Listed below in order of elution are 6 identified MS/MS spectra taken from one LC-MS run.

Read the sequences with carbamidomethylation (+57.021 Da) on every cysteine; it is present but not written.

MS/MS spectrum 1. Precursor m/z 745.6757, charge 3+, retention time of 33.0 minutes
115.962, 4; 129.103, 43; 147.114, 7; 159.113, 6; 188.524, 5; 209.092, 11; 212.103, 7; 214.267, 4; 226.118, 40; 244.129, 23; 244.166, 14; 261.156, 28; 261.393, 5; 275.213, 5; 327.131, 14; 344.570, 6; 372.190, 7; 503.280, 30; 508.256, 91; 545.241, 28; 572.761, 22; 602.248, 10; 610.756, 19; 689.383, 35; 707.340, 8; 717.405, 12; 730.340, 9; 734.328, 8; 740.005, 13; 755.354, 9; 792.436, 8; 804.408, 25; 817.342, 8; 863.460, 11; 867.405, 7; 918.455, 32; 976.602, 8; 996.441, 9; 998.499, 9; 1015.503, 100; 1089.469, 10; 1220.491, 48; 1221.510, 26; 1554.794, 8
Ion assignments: 129.10 y1-H2O; 147.11 y1; 212.10 int. PN; 226.12 b2-H2O; 244.13 b2; 261.16 y2; 327.13 int. PND; 372.19 y3-H2O; 503.28 y4; 508.26 y9²⁺; 545.24 b9²⁺; 602.25 b5; 610.76 b10²⁺; 689.38 y6; 730.34 b6; 740.01 precursor-NH3³⁺; 804.41 y7; 817.34 b14²⁺; 918.46 y8; 996.44 y17²⁺; 998.50 y9-NH3; 1015.50 y9; 1089.47 b9; 1220.49 b10
Best candidate: DKENDKTEEMPNDSVLENK
Confidence: 99%

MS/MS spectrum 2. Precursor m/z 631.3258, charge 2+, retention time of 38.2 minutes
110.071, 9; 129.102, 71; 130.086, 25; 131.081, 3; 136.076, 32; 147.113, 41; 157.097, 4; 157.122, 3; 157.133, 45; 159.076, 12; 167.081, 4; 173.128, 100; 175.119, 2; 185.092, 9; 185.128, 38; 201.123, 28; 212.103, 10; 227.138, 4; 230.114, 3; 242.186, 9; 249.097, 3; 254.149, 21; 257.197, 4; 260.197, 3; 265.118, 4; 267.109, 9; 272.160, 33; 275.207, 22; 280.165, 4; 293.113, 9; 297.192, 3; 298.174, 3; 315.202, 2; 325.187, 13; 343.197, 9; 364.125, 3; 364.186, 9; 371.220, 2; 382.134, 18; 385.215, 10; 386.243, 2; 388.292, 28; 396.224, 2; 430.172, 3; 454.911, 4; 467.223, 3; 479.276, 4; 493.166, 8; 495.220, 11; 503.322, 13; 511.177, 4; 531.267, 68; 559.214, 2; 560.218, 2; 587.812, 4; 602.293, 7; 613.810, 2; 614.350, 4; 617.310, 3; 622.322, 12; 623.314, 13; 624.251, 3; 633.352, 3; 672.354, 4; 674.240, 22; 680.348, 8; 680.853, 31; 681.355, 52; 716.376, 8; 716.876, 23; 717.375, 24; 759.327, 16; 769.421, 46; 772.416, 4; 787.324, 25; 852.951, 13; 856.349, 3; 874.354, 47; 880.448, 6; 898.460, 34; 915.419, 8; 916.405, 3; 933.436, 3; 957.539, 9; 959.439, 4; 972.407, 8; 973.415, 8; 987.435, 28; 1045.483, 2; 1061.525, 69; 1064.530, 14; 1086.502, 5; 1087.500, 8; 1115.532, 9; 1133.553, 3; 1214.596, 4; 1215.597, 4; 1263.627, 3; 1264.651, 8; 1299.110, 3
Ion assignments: 110.07 H immonium; 129.10 y1-H2O; 130.09 y1-NH3; 136.08 Y immonium; 147.11 y1; 173.13 a2; 201.12 b2; 242.19 int. IK; 249.10 int. EH-H2O; 257.20 y2-H2O; 265.12 int. YE-CO; 267.11 int. EH; 275.21 y2; 293.11 int. YE; 364.13 int. HED-H2O; 364.19 b3; 382.13 int. HED; 385.22 y6²⁺; 388.29 y3; 430.17 int. YEH; 495.22 int. HEDI; 503.32 y4; 511.18 int. EHED; 531.27 y8²⁺; 559.21 int. YEHE; 587.81 y9²⁺; 614.35 y5-H2O; 622.32 precursor-H2O²⁺; 759.33 b6; 769.42 y6; 856.35 b7-H2O; 874.35 b7; 880.45 y7-H2O; 898.46 y7; 987.44 b8; 1061.53 y8; 1115.53 b9
Best candidate: SIYEHEDIKK
Confidence: 99%

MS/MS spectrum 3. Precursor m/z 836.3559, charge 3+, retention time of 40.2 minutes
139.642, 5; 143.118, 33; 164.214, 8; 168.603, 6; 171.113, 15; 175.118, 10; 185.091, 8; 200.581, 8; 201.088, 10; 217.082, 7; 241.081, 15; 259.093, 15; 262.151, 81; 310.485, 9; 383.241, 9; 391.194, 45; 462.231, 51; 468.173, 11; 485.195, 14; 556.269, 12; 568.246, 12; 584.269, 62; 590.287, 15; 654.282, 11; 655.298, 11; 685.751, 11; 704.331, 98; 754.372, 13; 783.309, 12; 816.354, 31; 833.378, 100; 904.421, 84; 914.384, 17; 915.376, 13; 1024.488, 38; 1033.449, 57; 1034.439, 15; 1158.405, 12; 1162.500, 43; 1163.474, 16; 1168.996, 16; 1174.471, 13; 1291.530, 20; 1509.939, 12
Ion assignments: 143.12 a2; 171.11 b2; 175.12 y1; 185.09 int. PS; 201.09 int. EA; 217.08 int. SE; 241.08 int. EE-H2O; 259.09 int. EE; 262.15 y2; 391.19 y3; 462.23 y4; 584.27 int. PSGNEV; 590.29 y5; 655.30 b7; 704.33 y6; 754.37 b8; 816.35 y7-NH3; 833.38 y7; 904.42 y8; 1033.45 y9; 1162.50 y10; 1169.00 y21²⁺; 1291.53 y11
Best candidate: AVPSGNEVSEN(+0.98)MEEEAENQAESR
Confidence: 90%
Also possible: AVPSGNEVSENMEEEAENQAESR picked at isotope +1 10%
A deamidated peptide is hard to tell from a heavier isotope of the unmodified one.

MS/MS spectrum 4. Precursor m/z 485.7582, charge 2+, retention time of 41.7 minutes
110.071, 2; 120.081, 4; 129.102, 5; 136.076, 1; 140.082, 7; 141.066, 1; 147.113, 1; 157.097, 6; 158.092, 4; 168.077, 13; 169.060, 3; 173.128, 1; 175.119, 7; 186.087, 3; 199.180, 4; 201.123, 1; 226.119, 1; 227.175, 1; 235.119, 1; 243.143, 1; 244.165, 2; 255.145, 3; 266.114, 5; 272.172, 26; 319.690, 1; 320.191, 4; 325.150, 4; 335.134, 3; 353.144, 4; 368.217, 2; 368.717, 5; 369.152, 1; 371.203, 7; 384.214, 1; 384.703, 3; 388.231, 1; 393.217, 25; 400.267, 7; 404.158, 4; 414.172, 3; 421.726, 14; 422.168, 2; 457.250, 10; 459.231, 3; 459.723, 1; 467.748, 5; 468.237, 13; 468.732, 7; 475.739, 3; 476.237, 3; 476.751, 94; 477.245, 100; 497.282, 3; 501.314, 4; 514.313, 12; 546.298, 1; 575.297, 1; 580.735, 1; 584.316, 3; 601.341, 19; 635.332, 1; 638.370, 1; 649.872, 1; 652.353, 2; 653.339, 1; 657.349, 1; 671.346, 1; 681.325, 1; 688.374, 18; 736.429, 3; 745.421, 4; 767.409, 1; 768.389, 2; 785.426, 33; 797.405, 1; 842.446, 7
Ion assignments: 158.09 a2; 168.08 b2-H2O; 169.06 b2-NH3; 175.12 y1; 186.09 b2; 243.14 int. NK; 255.15 a3; 266.11 b3-NH3; 272.17 y2; 353.14 b4-NH3; 384.21 y7-H2O²⁺; 384.70 y7-NH3²⁺; 393.22 y7²⁺; 400.27 y3; 421.73 y8²⁺; 476.75 precursor-H2O²⁺; 477.25 precursor-NH3²⁺; 497.28 y4-NH3; 514.31 y4; 584.32 y5-NH3; 601.34 y5; 671.35 y6-NH3; 681.33 b7-H2O; 688.37 y6; 767.41 y7-H2O; 785.43 y7; 842.45 y8
Best candidate: QGPSSNKPR
Confidence: 99%

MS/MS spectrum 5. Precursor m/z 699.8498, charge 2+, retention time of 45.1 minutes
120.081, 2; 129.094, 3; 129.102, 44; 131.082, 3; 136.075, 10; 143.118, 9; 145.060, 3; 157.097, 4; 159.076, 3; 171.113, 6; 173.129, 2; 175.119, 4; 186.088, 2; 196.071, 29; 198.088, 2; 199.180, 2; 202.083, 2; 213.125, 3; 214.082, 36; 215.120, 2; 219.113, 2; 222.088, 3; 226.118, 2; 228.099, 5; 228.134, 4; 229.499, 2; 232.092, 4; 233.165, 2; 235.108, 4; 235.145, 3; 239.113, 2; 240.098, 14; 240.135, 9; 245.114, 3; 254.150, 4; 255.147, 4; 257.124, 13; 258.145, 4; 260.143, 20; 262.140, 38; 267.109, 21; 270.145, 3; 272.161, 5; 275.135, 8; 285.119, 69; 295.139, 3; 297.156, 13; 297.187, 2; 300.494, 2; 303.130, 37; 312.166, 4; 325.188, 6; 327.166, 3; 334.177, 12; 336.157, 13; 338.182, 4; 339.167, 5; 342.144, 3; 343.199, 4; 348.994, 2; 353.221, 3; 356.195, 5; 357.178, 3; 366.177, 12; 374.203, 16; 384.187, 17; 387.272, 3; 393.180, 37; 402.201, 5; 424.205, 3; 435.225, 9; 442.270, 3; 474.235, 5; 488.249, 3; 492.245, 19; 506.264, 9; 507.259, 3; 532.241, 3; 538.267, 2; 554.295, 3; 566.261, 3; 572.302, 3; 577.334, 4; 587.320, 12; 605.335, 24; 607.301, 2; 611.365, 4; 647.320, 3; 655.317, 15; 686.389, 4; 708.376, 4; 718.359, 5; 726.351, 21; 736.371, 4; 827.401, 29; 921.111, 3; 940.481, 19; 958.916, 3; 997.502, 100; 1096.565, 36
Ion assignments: 129.10 int. VG-CO; 131.08 int. SA-CO; 136.08 Y immonium; 143.12 int. AV-CO; 145.06 b2; 157.10 int. VG; 159.08 int. SA; 171.11 int. AV; 214.08 b3-H2O; 228.13 int. AVG; 232.09 b3; 235.11 int. AY; 240.14 int. SAV-H2O; 245.11 y2-NH3; 254.15 int. GLT-H2O; 258.15 int. SAV; 260.14 int. MK; 262.14 y2; 272.16 int. GLT; 275.14 a4; 285.12 b4-H2O; 303.13 b4; 334.18 int. AYV; 336.16 int. TAY; 343.20 int. GLTA; 374.20 a5; 384.19 b5-H2O; 393.18 y3; 402.20 b5; 435.23 int. TAYV; 474.24 y4-H2O; 492.25 y4; 554.30 b7-H2O; 572.30 b7; 655.32 y5; 726.35 y6; 827.40 y7; 940.48 y8; 997.50 y9; 1096.57 y10
Best candidate: GSSAVGLTAYVMKD
Confidence: 99%

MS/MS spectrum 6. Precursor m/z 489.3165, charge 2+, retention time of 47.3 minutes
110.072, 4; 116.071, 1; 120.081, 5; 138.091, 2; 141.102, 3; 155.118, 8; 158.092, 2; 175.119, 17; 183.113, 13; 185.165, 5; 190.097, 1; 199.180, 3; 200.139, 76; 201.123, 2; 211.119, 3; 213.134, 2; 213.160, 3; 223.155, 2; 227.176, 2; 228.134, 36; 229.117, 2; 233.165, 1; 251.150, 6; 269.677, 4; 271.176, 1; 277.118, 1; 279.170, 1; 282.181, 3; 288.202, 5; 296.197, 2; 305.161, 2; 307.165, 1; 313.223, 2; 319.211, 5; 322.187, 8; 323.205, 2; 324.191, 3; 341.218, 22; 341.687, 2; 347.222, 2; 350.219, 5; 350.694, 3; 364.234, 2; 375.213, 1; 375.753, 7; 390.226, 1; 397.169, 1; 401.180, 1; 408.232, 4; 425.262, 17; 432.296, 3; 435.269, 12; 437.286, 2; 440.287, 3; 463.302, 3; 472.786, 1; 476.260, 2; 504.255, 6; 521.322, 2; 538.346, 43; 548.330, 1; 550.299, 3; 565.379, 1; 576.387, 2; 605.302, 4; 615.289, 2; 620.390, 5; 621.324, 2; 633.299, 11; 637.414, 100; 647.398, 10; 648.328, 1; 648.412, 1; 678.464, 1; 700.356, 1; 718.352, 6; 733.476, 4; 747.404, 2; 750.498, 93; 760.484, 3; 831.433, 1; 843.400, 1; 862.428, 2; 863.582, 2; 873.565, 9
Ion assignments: 110.07 H immonium; 158.09 y1-NH3; 175.12 y1; 185.17 int. IV-CO; 199.18 int. LI-CO; 200.14 a2; 213.16 int. IV; 223.16 int. LH-CO; 227.18 int. LI; 228.13 b2; 251.15 int. LH; 269.68 y4²⁺; 271.18 y2-NH3; 288.20 y2; 313.22 a3; 319.21 y5²⁺; 323.21 b3-H2O; 324.19 b3-NH3; 341.22 b3; 350.22 int. VLH; 364.23 int. LHL; 375.75 y6²⁺; 408.23 y3-NH3; 425.26 y3; 432.30 y7²⁺; 440.29 b4; 463.30 int. IVLH; 521.32 y4-NH3; 538.35 y4; 620.39 y5-NH3; 637.41 y5; 733.48 y6-NH3; 750.50 y6; 863.58 y7
Best candidate: NLIVLHLR
Confidence: 99%

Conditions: Biological source: Homo sapiens. For these spectra the fragmentation method was HCD.